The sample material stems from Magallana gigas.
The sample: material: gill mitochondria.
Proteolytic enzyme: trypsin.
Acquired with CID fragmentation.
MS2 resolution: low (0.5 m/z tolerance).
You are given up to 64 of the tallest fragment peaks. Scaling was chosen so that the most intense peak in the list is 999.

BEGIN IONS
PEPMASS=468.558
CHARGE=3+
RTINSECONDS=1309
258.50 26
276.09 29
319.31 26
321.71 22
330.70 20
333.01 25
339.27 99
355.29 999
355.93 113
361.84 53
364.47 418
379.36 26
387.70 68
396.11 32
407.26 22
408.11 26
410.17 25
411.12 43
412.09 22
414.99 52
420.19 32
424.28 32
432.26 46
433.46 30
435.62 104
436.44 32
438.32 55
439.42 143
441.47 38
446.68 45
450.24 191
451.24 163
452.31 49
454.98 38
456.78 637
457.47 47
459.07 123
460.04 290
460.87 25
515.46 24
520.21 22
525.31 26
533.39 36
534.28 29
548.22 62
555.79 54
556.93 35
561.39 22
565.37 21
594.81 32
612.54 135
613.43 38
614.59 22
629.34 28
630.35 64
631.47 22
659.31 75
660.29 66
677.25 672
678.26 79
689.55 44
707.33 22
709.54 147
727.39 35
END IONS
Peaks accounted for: {"y4": 432.26, "y5": 533.39, "y6": 630.35, "y7": 727.39, "y7++": 364.47, "b2": 276.09, "b5": 548.22, "b6": 677.25, "b6++": 339.27, "y7-H2O++": 355.29, "y6 M+1": 631.47, "b6 M+1": 678.26}
Interpretation: M[+15.9949]QGTNEPPTISGR (0.99)
PTMs: oxidation on M1; Molecular formula: C56H94N18O22S; Intensity explained: 42%; Bonds covered: 6 of 12; Protein match: Uncharacterized protein (A0A8W8HLD2); Position in protein: 1-13; Order not shown by the fragments: M1-Q2, G3-N5, I10-R13